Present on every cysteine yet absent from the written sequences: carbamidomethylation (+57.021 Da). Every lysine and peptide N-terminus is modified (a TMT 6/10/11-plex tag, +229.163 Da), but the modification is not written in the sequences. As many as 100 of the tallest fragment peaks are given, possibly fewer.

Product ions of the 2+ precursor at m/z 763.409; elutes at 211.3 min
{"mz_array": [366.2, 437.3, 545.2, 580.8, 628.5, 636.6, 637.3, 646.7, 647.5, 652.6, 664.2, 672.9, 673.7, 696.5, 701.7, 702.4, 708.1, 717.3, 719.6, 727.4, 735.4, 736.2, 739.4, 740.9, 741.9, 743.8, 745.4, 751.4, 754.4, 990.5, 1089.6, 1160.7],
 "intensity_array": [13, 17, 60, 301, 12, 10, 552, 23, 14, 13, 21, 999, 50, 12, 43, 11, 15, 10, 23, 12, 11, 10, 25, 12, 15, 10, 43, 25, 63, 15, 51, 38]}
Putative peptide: LMNETTAVALAY
Match confidence: 90%
Other candidates: none
Mods: only the fixed ones
Calculated monoisotopic mass: 1524.8061 Da
Explained intensity: 7%
Bonds covered: 3 of 11
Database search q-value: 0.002
Labelled peaks: y3 (366.2), precursor-H2O++ (754.4), b7 (990.5), b8 (1089.6), b9 (1160.7)

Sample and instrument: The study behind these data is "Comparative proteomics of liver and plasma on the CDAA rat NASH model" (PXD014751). The sample was prepared from Rattus norvegicus. Recorded for this sample: strain: Han Wistar (RjHan:WI); time: 12 weeks on diet; diet: CDAA and CSAA animals mixed in one TMT plex. The protease here was trypsin. Fragmentation was carried out by CID, with Orbitrap Fusion Lumos as the instrument. Fragment masses are of low resolution, good to about 0.5 m/z.